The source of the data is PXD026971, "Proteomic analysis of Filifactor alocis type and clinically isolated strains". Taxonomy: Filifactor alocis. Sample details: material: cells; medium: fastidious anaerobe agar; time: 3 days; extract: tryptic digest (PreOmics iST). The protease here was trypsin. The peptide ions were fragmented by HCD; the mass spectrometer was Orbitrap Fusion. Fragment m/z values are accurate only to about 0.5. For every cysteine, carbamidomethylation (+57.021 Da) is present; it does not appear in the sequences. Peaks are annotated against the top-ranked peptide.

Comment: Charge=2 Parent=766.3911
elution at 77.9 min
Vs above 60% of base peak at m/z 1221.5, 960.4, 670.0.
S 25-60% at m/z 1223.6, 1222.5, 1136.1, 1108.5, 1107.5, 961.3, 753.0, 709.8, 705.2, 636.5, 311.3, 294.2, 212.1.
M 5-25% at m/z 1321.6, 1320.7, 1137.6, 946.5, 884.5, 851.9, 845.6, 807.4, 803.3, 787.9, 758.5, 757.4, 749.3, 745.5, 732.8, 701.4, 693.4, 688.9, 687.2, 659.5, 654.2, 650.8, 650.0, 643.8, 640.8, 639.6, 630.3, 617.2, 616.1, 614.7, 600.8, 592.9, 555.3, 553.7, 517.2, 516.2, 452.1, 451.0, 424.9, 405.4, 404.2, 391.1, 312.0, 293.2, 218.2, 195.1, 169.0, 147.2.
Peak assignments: y(1) 147.2, b(2)-NH3 195.1, b(2) 212.1, y(2) 218.2, b(3)-H2O 293.2, b(3)-NH3 294.2, b(3) 311.3, y(4) 404.2, b(4) 424.9, y(5) 517.2, b(5)-NH3 555.3, y(6) 630.3, b(6) 659.5, y(13)²⁺ 709.8, y(7) 745.5, p-H2O²⁺ 757.4, y(9) 960.4, y(9) iso1 961.3, y(10) 1107.5, y(10) iso1 1108.5, y(11) 1221.5, y(11) iso1 1222.5, y(12) 1320.7, y(12) iso1 1321.6
What it could be:
* NPVNFSQDLLDAAK: 0.99
Calculated monoisotopic mass: 1530.7678 Da | Bond coverage: 12 of 13 | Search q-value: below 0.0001 | Protein match: Cysteine--tRNA ligase (cysS, D6GRR5) | Location: 298-311 | Precursor neutral mass: 1530.768 Da | Order not shown by the fragments: D11-A12